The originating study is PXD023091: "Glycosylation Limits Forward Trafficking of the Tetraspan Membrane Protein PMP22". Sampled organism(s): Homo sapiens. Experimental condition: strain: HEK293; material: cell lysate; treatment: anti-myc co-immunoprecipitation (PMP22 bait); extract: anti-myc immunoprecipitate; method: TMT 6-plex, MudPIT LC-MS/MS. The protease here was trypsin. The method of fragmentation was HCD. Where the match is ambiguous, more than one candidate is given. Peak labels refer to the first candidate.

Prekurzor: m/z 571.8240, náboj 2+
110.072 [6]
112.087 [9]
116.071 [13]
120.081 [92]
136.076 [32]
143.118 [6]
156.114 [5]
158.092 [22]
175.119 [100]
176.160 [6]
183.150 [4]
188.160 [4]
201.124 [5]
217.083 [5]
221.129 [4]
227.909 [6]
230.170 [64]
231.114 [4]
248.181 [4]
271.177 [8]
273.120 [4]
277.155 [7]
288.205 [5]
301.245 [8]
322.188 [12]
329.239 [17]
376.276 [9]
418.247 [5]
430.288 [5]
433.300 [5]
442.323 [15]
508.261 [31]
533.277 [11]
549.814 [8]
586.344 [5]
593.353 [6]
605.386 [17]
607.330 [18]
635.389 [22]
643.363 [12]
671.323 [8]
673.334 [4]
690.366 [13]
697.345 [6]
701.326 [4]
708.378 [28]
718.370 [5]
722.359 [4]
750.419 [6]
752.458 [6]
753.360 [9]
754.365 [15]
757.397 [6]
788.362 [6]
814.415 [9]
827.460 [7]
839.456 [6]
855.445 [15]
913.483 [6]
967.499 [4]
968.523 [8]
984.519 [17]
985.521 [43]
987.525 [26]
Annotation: 112.087 (immonium R-NH3) | 120.081 (immonium F) | 136.076 (immonium Y) | 158.092 (y_1-NH3) | 175.119 (y_1) | 201.124 (int VT) | 230.170 (cleaved tag) | 271.177 (y_2-NH3) | 288.205 (y_2) | 418.247 (y_3-NH3) | 508.261 (b_2) | 607.330 (b_3) | 635.389 (y_5) | 690.366 (b_4-H2O) | 708.378 (b_4) | 750.419 (y_6) | 855.445 (b_5) | 968.523 (b_6)
Suggested sequence: [TMT6plex]-YDVTFLR (99%)
Modifications: a TMT 6/10/11-plex tag on the N-terminus
Calculated monoisotopic mass: 1141.6334 Da
Precursor error: -0.0 ppm
Share of listed intensity explained: 55%
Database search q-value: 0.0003
From protein: UDP-glucose:glycoprotein glucosyltransferase 2 (UGGT2, Q9NYU1)
Precursor neutral mass: 1141.633 Da
Order taken from the database: none